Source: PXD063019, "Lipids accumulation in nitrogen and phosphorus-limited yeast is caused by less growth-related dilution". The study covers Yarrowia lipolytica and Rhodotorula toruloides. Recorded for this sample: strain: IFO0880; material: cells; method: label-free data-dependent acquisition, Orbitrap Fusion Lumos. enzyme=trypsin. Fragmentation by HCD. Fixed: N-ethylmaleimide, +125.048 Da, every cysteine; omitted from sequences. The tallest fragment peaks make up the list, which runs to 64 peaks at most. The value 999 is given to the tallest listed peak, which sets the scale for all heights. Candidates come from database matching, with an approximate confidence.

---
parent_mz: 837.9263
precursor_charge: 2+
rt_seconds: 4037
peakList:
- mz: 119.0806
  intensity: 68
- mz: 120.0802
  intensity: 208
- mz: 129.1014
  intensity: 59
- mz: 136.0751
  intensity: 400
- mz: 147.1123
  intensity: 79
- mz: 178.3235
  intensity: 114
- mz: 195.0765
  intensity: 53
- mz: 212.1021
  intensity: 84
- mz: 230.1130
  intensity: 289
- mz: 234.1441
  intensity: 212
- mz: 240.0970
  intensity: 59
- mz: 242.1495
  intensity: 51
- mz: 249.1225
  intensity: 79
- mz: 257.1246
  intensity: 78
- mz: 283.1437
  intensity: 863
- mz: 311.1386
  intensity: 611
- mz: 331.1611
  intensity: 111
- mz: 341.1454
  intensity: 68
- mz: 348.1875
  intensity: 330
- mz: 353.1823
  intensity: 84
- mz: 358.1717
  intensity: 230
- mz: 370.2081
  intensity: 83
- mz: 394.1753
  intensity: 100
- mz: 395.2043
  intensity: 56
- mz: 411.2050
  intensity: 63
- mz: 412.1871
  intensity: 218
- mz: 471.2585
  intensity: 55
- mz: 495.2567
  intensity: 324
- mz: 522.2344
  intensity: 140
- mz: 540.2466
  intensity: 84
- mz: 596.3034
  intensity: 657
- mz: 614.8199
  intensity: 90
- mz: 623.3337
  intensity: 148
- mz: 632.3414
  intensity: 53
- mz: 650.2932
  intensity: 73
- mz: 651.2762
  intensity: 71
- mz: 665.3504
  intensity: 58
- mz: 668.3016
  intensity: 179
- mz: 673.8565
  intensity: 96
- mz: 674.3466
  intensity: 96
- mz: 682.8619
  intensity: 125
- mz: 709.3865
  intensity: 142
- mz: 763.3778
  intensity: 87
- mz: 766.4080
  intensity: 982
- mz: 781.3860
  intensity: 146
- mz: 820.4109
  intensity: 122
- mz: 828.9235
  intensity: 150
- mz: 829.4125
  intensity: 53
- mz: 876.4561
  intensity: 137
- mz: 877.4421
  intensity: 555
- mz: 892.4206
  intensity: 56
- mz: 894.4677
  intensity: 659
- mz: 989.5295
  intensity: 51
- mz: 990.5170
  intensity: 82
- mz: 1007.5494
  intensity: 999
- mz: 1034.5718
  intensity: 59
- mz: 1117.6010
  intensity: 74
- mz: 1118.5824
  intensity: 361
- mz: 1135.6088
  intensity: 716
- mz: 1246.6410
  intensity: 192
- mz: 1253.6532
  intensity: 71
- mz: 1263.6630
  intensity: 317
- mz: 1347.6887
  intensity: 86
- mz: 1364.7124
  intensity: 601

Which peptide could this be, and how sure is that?
YFTQQLQGLTFNSK
Confidence in the match: secure, 99%

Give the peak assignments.
147.1123  y1
234.1441  y2
348.1875  y3
495.2567  y4
596.3034  y5
709.3865  y6
766.4080  y7
894.4677  y8
1007.5494  y9
1135.6088  y10
1263.6630  y11
632.3414  y11(2+)
1364.7124  y12
682.8619  y12(2+)
311.1386  b2
412.1871  b3
540.2466  b4
668.3016  b5
781.3860  b6
129.1014  y1-18
331.1611  y3-17
876.4561  y8-18
877.4421  y8-17
990.5170  y9-17
1117.6010  y10-18
1118.5824  y10-17
1246.6410  y11-17
623.3337  y11-18(2+)
1347.6887  y12-17
673.8565  y12-18(2+)
674.3466  y12-17(2+)
394.1753  b3-18
522.2344  b4-18
650.2932  b5-18
651.2762  b5-17
763.3778  b6-18
892.4206  b7-17
283.1437  a2
828.9235  precursor-18(2+)
829.4125  precursor-17(2+)
212.1021  int(TQ-18)
230.1130  int(TQ)
242.1495  int(QL)
249.1225  int(FT)
257.1246  int(QQ)
358.1717  int(TQQ)
370.2081  int(QQL)
471.2585  int(TQQL)
120.0802  imm(F)
136.0751  imm(Y)